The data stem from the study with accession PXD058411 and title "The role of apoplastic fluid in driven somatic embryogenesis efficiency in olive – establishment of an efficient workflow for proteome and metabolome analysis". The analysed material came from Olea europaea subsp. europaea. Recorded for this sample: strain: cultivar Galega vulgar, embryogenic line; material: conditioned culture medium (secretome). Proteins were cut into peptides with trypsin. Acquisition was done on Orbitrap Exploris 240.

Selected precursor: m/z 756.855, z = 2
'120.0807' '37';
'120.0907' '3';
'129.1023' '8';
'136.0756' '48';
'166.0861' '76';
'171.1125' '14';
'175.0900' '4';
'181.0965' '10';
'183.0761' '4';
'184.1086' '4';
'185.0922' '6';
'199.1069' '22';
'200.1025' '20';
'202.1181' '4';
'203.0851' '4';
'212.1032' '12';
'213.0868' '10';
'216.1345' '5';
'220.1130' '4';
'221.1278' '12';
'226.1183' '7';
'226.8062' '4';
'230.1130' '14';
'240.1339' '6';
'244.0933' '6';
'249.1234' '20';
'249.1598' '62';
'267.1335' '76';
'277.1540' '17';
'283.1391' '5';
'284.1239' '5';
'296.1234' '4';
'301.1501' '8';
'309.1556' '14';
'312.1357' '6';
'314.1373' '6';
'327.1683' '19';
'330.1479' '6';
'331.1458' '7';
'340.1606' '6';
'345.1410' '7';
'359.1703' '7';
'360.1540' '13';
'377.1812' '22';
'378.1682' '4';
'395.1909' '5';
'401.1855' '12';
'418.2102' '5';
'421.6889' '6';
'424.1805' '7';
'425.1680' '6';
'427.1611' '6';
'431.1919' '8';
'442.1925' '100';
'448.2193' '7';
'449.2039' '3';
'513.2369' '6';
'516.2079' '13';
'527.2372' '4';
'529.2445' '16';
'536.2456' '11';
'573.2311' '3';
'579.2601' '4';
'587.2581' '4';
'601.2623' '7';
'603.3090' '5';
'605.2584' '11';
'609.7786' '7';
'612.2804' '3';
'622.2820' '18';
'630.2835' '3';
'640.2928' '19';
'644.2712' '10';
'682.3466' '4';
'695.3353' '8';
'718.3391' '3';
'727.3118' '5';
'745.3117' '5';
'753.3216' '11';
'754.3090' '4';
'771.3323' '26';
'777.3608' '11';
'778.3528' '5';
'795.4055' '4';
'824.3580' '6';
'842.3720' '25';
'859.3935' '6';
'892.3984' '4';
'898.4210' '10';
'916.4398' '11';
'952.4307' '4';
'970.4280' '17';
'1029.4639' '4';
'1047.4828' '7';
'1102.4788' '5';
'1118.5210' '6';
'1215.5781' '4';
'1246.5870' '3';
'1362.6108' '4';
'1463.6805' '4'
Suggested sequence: LYPTQDPTMAQTF
How sure: 99%
Modifications: none | Intensity explained: 56% | Cleavages seen: 8 of 12 | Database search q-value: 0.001 | Protein: Peroxidase (OLEA9_A080479, A0A8S0PG50) | Observed mass: 1511.695 Da | Stretches of unproven order: L1-Y2, P3-Q5, P7-T8
Ion assignments:
- Imm-F, 120.0807
- Imm-Y, 136.0756
- y1, 166.0861
- y2-H2O, 249.1234
- a2, 249.1598
- y2, 267.1335
- b2, 277.1540
- internal AQT-H2O, 283.1391
- internal AQT, 301.1501
- internal PTQ-H2O, 309.1556
- internal PTM-H2O, 312.1357
- internal PTQ, 327.1683
- internal PTM, 330.1479
- internal MAQ, 331.1458
- internal TQD, 345.1410
- y3-H2O, 377.1812
- y3-NH3, 378.1682
- y3, 395.1909
- internal PTMA, 401.1855
- internal PTQD, 442.1925
- y4-H2O, 448.2193
- y4-NH3, 449.2039
- internal PTMAQ, 529.2445
- y5-H2O, 579.2601
- b5, 603.3090
- internal PTQDPT, 640.2928
- b6, 718.3391
- y7-H2O, 777.3608
- b8-H2O, 898.4210
- b8, 916.4398
- b9-H2O, 1029.4639
- b9, 1047.4828
- b10, 1118.5210
- b11, 1246.5870